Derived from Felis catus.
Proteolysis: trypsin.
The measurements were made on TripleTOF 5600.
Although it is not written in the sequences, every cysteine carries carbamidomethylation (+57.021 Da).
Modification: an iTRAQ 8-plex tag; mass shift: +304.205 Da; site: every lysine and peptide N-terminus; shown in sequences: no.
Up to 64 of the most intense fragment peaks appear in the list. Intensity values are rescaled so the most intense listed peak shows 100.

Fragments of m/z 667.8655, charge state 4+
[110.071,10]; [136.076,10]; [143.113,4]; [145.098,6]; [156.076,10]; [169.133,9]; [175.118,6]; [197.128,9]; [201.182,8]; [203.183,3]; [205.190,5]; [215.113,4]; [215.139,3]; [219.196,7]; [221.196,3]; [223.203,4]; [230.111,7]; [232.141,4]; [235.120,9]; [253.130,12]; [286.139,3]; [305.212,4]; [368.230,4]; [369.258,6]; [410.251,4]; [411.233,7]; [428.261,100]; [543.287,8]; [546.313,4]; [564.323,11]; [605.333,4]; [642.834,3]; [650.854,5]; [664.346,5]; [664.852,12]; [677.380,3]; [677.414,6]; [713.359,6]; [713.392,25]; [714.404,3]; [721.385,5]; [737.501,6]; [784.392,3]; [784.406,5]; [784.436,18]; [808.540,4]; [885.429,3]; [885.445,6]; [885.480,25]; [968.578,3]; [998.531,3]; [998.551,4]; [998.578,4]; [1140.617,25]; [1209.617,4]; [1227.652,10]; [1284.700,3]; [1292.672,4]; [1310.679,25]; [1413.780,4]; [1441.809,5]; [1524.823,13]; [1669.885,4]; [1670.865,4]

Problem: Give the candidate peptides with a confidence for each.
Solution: KACGDSTLTQITAGLDPVGR
How sure: 0.99
Could also be: none

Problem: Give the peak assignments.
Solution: 175.118 = y1 +R; 232.141 = y2 +G; 428.261 = y4 +PV; 543.287 = y5 +D; 713.392 = y7 +GL; 784.436 = y8 +A; 885.480 = y9 +T; 998.551 = y10 +I; 737.501 = b1 +K; 369.258 = b1(2+); 808.540 = b2 +A; 968.578 = b3 +C; 1140.617 = b5 +GD; 1227.652 = b6 +S; 664.852 = b7(2+) +T; 1441.809 = b8 +L; 215.113 = y2-NH3; 410.251 = y4-H2O; 411.233 = y4-NH3; 605.333 = b6-H2O(2+); 1310.679 = b7-H2O; 1524.823 = b9-H2O; 998.531 = b14-NH3(2+); 169.133 = internal PV-CO; 197.128 = internal PV; 215.139 = internal TL; 230.111 = internal TQ; 286.139 = internal GLD; 305.212 = cleaved tag

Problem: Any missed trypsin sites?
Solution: 1 altogether: after K1.

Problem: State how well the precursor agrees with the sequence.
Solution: Referenced to the computed m/z of 667.8692, the error is -5.5 ppm.